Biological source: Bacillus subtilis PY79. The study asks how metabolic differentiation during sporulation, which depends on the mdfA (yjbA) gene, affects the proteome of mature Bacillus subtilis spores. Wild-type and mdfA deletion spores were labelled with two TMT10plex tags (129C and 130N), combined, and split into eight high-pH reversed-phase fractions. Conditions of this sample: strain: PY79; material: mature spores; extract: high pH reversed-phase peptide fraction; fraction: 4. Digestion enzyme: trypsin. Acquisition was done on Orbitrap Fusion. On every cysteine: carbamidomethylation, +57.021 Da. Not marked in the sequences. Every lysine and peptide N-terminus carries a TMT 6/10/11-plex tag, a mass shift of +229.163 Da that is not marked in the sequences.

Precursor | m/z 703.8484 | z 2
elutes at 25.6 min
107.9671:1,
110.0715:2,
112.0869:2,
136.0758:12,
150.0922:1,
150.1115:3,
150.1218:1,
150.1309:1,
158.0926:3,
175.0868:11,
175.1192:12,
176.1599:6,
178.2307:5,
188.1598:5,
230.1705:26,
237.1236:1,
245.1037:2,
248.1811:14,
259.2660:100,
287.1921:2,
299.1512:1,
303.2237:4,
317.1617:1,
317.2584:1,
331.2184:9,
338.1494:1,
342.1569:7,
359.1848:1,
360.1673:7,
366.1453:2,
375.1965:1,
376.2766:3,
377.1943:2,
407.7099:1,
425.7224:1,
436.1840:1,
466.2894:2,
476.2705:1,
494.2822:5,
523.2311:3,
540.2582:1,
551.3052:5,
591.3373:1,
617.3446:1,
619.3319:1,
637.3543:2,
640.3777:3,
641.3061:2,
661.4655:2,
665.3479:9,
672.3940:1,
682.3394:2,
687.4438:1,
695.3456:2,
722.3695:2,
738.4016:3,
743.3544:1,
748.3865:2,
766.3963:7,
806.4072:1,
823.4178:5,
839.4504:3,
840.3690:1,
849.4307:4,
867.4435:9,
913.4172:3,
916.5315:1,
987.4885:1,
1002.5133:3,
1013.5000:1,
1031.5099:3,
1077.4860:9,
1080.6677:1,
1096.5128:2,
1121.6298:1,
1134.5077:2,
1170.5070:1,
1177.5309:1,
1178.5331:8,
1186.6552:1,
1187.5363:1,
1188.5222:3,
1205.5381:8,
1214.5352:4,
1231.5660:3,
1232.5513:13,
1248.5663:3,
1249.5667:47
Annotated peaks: intact tag at 230.17 | y1 at 175.12 | imm(Y) at 136.08 | b1 at 331.22 | b6 at 867.44 | b4 at 665.35 | b5 at 766.40 | y2-NH3 at 360.17 | b2 at 494.28 | b3 at 551.31 | a1 at 303.22 | b6-H2O at 849.43 | y1-NH3 at 158.09 | a6 at 839.45 | a5 at 738.40 | y7 at 913.42 | y3-NH3 at 523.23 | b5-H2O at 748.39 | y2 at 377.19 | imm(R-NH3) at 112.09 | a4 at 637.35 | y4 at 641.31 | a2 at 466.29 | y2-H2O at 359.18 | y3 at 540.26 | b2-H2O at 476.27 | internal-YGNT at 436.18
Assignment: TYGNTTYW(+15.99)R [high]
Elemental formula: C61[13C]4H92N15[15N]O19 | Precursor error: -0.5 ppm | Cleavages seen: 8 of 8 | Source protein: Protein-glutamine gamma-glutamyltransferase (tgl, P40746) | Species: Bacillus subtilis | Measured neutral mass: 1405.682 Da | Stretches of unproven order: none